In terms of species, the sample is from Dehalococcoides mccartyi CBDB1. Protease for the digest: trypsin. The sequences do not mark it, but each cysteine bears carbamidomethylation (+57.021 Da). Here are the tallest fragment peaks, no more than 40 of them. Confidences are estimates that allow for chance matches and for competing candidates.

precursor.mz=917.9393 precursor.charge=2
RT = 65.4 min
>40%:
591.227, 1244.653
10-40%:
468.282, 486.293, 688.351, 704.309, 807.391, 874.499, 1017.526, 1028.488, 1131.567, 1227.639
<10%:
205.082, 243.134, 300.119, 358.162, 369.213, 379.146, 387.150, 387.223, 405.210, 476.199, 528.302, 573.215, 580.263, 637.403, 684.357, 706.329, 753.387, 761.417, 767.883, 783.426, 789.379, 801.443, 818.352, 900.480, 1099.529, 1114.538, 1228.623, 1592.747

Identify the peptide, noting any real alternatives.
1. IEDSYKAPINLPDSSGE: near certain, 99%

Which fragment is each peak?
- y(2), 205.08
- b(2), 243.13
- PDS internal, 300.12
- b(3), 358.16
- y(4), 379.15
- PDSS internal, 387.15
- y(6)-H2O, 573.22
- y(6), 591.23
- y(7), 704.31
- b(7)-H2O, 789.38
- b(7), 807.39
- y(8), 818.35
- b(9), 1017.53
- y(10), 1028.49
- y(11), 1099.53
- b(10)-NH3, 1114.54
- b(10), 1131.57
- b(11), 1244.65
- y(15), 1592.75